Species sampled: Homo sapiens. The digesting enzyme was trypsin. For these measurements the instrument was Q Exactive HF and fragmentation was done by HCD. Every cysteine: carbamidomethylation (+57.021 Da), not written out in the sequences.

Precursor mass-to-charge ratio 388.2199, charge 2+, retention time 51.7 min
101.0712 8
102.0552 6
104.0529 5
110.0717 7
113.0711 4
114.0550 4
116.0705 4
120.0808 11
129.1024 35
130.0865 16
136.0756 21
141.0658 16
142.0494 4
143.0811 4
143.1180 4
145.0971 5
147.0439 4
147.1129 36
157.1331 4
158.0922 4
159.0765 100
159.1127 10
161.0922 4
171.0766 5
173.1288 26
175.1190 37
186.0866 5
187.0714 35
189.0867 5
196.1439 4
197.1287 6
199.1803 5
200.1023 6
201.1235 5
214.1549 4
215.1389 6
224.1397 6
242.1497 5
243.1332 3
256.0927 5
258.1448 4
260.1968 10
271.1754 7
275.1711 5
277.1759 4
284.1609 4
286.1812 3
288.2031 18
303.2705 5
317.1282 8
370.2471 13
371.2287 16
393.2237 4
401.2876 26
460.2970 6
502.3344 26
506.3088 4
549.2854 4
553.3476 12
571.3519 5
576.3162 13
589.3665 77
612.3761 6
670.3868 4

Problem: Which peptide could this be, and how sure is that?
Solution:
- DASTLIR (99%)

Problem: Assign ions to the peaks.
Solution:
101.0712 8 ?
102.0552 6 ?
104.0529 5 ?
110.0717 7 ?
113.0711 4 ?
114.0550 4 ?
116.0705 4 ?
120.0808 11 ?
129.1024 35 ?
130.0865 16 ?
136.0756 21 ?
141.0658 16 ?
142.0494 4 ?
143.0811 4 ?
143.1180 4 ?
145.0971 5 ?
147.0439 4 ?
147.1129 36 ?
157.1331 4 ?
158.0922 4 y1-17
159.0765 100 a2
159.1127 10 ?
161.0922 4 internal-ST-28
171.0766 5 internal-ST-18
173.1288 26 ?
175.1190 37 y1
186.0866 5 ?
187.0714 35 b2
189.0867 5 internal-ST
196.1439 4 ?
197.1287 6 internal-TL-18
199.1803 5 ?
200.1023 6 ?
201.1235 5 ?
214.1549 4 ?
215.1389 6 internal-TL
224.1397 6 ?
242.1497 5 ?
243.1332 3 ?
256.0927 5 b3-18
258.1448 4 ?
260.1968 10 ?
271.1754 7 y2-17
275.1711 5 ?
277.1759 4 ?
284.1609 4 ?
286.1812 3 y5-18(2+)
288.2031 18 y2
303.2705 5 ?
317.1282 8 ?
370.2471 13 ?
371.2287 16 ?
393.2237 4 ?
401.2876 26 y3
460.2970 6 ?
502.3344 26 y4
506.3088 4 ?
549.2854 4 ?
553.3476 12 ?
571.3519 5 y5-18
576.3162 13 ?
589.3665 77 y5
612.3761 6 ?
670.3868 4 ?

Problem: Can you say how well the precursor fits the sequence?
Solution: Calc. m/z 388.2191, error +2.2 ppm.

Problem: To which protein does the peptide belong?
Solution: Calcium/calmodulin-dependent protein kinase type 1D (CAMK1D, Q8IU85), residues 120 to 126.